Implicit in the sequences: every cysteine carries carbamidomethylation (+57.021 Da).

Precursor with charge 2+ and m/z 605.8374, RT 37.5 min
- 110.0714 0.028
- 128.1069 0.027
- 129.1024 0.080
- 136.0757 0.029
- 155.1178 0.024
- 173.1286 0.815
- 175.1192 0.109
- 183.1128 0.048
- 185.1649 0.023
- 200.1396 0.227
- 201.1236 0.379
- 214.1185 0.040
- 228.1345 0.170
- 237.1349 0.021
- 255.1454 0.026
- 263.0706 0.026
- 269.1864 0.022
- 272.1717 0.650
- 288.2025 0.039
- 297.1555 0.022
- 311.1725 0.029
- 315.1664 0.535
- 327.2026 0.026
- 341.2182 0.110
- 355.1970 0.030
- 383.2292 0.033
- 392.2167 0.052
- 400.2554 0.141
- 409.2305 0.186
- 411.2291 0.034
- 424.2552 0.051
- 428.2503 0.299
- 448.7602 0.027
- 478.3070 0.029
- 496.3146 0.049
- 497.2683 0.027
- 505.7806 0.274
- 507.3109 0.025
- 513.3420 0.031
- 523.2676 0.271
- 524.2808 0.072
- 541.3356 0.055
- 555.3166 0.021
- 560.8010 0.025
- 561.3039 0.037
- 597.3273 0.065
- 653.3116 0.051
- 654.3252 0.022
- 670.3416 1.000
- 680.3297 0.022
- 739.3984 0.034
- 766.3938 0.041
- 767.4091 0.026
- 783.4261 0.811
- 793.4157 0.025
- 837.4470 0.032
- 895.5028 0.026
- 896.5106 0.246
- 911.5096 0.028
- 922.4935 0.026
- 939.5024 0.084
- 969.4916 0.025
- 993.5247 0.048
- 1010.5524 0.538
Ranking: {"TVNLLFNHPR": "99%"}
Share of listed intensity explained: 86%
Bonds covered: 8 of 9
Organism: Homo sapiens
Precursor neutral mass: 1209.660 Da
Annotated peaks: 110.07 is imm(H), 173.13 is a2, 175.12 is y1, 183.11 is b2-H2O, 200.14 is int(NL-CO), 201.12 is b2, 214.12 is int(VN), 228.13 is int(NL), 255.15 is y2-NH3, 272.17 is y2, 297.16 is b3-H2O, 315.17 is b3, 327.20 is int(VNL), 341.22 is int(NLL), 392.22 is y6++, 400.26 is a4, 409.23 is y3, 428.25 is b4, 448.76 is y7++, 497.27 is y8-NH3++, 505.78 is y8++, 513.34 is a5, 541.34 is b5, 555.32 is y9++, 597.33 is prec-NH3++, 653.31 is y5-NH3, 670.34 is y5, 766.39 is y6-NH3, 783.43 is y6, 896.51 is y7, 911.51 is a8, 939.50 is b8, 993.52 is y8-NH3, 1010.55 is y8

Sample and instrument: Organism(s): Homo sapiens. Fragmentation type: HCD.